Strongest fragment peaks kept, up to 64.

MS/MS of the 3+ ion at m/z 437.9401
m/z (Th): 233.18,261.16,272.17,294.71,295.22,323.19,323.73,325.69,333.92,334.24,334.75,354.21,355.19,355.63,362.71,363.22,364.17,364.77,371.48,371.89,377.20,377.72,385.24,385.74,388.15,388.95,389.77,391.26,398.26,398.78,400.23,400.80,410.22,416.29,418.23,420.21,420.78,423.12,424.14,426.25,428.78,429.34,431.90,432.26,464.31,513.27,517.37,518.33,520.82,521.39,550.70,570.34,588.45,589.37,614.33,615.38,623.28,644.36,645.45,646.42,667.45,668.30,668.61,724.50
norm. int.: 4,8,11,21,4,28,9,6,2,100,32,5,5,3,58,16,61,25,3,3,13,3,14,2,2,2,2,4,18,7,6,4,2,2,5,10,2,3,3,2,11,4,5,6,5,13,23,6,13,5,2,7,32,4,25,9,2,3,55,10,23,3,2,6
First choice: (+304.21)-LVAGPGQLPR
Probability correct: 0.99
Other possibilities: none
Modifications: a TMTpro tag on the N-terminus; Calculated monoisotopic mass: 1310.7995 Da; Error: -0.8 ppm; Explained intensity: 53%; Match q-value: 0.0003; Taxon: Streptomyces formicae; Precursor neutral mass: 1310.798 Da
What each peak is: y2 (272.17) | b3²⁺ (294.71) | y6²⁺ (334.24) | y7²⁺ (362.71) | y3 (385.24) | y8²⁺ (398.26) | b1 (418.23) | y4 (513.27) | b2 (517.37) | b2 isotope (518.33) | b8²⁺ (520.82) | y5 (570.34) | b3 (588.45) | b3 isotope (589.37) | b4 (645.45) | b4 isotope (646.42) | y6 (667.45) | y6 isotope (668.30)

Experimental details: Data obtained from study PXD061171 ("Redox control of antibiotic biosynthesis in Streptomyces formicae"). organism=Streptomyces formicae. Sample details: material: whole-cell biomass; medium: SFM agar; time: 5 days growth. The digestion used trypsin. Fragment spectra were generated by CID and measured on Orbitrap Eclipse. Fragment masses are of low resolution, good to about 0.5 m/z.